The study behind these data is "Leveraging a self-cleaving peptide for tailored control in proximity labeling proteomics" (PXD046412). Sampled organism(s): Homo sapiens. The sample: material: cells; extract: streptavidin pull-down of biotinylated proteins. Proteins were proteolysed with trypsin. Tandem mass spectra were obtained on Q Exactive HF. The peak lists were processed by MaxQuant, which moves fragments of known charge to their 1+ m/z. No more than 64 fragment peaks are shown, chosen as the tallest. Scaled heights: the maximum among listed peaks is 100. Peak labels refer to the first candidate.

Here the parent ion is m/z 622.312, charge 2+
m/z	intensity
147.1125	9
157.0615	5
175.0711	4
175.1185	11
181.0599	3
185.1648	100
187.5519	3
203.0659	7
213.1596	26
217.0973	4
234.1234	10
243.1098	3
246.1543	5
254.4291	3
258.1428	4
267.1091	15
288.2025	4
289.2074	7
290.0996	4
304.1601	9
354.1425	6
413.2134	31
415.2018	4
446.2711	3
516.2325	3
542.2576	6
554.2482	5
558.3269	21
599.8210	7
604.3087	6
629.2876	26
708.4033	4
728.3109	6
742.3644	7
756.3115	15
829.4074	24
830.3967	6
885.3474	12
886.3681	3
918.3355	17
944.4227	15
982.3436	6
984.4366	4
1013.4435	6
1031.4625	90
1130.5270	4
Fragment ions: {"147.1125": "y1 +K", "413.2134": "y3 +HE", "542.2576": "y4 +E", "629.2876": "y5 +S", "742.3644": "y6 +L", "829.4074": "y7 +S", "415.2018": "y7²⁺", "944.4227": "y8 +D", "1031.4625": "y9 +S", "516.2325": "y9²⁺", "1130.5270": "y10 +V", "213.1596": "b2 +LV", "258.1428": "y2-H2O", "1013.4435": "y9-H2O", "185.1648": "a2", "175.0711": "internal SD-CO", "203.0659": "internal SD", "267.1091": "internal EH", "290.0996": "internal SDS", "354.1425": "internal SEH"}
Top hit: LVSDSLSEHEK (confidence 99%)
Formula: C52H86N14O21
Monoisotopic mass: 1242.6092 Da
Intensity explained: 69%
Backbone bonds with an ion: 9 of 10
Organism: Homo sapiens
Neutral mass: 1242.609 Da
Order not shown by the fragments: H9-E10